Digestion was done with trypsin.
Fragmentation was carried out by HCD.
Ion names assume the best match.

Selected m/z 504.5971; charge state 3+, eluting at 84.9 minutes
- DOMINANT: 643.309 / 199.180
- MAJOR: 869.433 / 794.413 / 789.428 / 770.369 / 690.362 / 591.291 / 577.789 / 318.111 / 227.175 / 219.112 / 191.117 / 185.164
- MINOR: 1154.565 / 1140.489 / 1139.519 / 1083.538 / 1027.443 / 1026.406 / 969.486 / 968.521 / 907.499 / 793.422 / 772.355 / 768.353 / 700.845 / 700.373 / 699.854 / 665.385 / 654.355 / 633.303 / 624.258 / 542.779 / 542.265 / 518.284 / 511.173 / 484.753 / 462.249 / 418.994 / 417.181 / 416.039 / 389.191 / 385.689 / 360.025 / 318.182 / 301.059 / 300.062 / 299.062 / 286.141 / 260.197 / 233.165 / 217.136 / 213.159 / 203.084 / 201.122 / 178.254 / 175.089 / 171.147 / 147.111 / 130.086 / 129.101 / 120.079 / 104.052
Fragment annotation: y1 at 147.111, y2 at 260.197, y4 at 518.284, y5 at 633.303, y6 at 770.369, y6(2+) at 385.689, y7 at 869.433, y8 at 968.521, y8(2+) at 484.753, y9 at 1083.538, y9(2+) at 542.265, y10 at 1154.565, y10(2+) at 577.789, y11(2+) at 643.309, y12(2+) at 699.854, b2 at 227.175, y1-H2O at 129.101, y1-NH3 at 130.086, a2 at 199.180, internal MA-CO at 175.089, internal MA at 203.084, internal ADV at 286.141, internal MAD at 318.111, internal MADV at 417.181, Imm-M at 104.052
Match: LLMADVVHDEELK
Conf.: almost certain
Elemental formula: C66H110N16O22S | Calculated mass: 1510.7701 Da | Bonds covered: 11 of 12 | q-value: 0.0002 | Stretches of unproven order: none